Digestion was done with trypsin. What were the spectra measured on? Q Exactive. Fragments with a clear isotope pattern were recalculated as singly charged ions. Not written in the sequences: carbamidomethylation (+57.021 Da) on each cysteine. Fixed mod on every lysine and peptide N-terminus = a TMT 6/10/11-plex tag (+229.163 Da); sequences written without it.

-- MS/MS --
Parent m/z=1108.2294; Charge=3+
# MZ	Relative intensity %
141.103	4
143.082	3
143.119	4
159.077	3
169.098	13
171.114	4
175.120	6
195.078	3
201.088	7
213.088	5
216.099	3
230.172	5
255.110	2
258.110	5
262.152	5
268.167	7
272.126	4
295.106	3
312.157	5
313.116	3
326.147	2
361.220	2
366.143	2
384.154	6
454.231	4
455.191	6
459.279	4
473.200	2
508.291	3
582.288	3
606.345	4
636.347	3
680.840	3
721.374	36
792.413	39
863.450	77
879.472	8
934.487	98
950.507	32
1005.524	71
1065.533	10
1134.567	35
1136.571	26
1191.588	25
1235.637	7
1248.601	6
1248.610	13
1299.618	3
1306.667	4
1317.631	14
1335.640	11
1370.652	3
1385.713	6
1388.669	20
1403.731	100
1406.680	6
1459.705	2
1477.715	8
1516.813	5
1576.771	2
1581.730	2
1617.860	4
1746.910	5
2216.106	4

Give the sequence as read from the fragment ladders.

Converting the precursor at m/z 1108.2294 (3+) to neutral mass gives 3321.666 Da.

Stepping through the y ions from the C-terminus, beginning from water plus a proton (19.018):
y1 175.120: +156.102 = R
y2 262.152: +87.032 = S
y3 361.220: +99.068 = V
y4 508.291: +147.071 = F
y5 636.347: +128.056 = Q
y? 879.472: +243.125 = possibly R + S
y? 950.507: +71.035 = A
y? 1065.533: +115.026 = D
y? 1136.571: +71.038 = A
y? 1235.637: +99.066 = V
y? 1306.667: +71.030 = A
y? 1403.731: +97.064 = P
y? 1516.813: +113.082 = L/I
y? 1617.860: +101.047 = T
y? 1746.910: +129.050 = E
Last y ion to MH+: 1575.76 = an unassigned stretch

b ladder from the N-terminus, baseline proton = 1.007:
b? 459.279: +458.272 = possibly Q + T, after taking off the terminal +229.16
b? 606.345: +147.066 = F
b? 721.374: +115.029 = D
b? 792.413: +71.039 = A
b? 863.450: +71.037 = A
b? 934.487: +71.037 = A
b? 1005.524: +71.037 = A
b? 1134.567: +129.043 = E
b? 1191.588: +57.021 = G
b? 1248.610: +57.022 = G
b? 1335.640: +87.030 = S
b? 1406.680: +71.040 = A
b? 1477.715: +71.035 = A
b? 1576.771: +99.056 = V

Partial sequence: (458.272 Da)FDAAAAEGGSAAVETLPAVADA(243.125 Da)QFVSR. Each L may be isoleucine.

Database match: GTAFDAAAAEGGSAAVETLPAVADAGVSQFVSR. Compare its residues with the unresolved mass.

(+229.16)-GTA weighs 458.269, for the gap of 458.272.
GVS weighs 243.122, for the gap of 243.125.
Peptide mass: 3321.668 Da (calculated).

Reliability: 99%
Assignments:
  1403.731 y(14)
  934.487 b(8)
  863.450 b(7)
  1005.524 b(9)
  792.413 b(6)
  721.374 b(5)
  1134.567 b(10)
  950.507 y(9)
  1136.571 y(11)
  1191.588 b(11)
  1388.669 b(14)-H2O
  1317.631 b(13)-H2O
  1248.610 b(12)
  169.098 internal PA
  1335.640 b(13)
  1065.533 y(10)
  1477.715 b(15)
  879.472 y(8)
  201.088 internal AE
  268.167 internal PAV
  1235.637 y(12)
  1406.680 b(14)
  175.120 y(1)
  1385.713 y(14)-H2O
  1516.813 y(15)
  262.152 y(2)
  258.110 internal DAA
  230.172 whole tag
  1746.910 y(17)
  171.114 internal AV
  459.279 b(3)
  606.345 b(4)
  1306.667 y(13)
  1617.860 y(16)
  454.231 internal PAVAD
  272.126 internal AAE
  143.119 internal AV-CO
  141.103 internal PA-CO
  636.347 y(5)
  143.082 internal AA
  508.291 y(4)
  216.099 internal SQ
  159.077 internal SA
  361.220 y(3)
  1459.705 b(15)-H2O
  1576.771 b(16)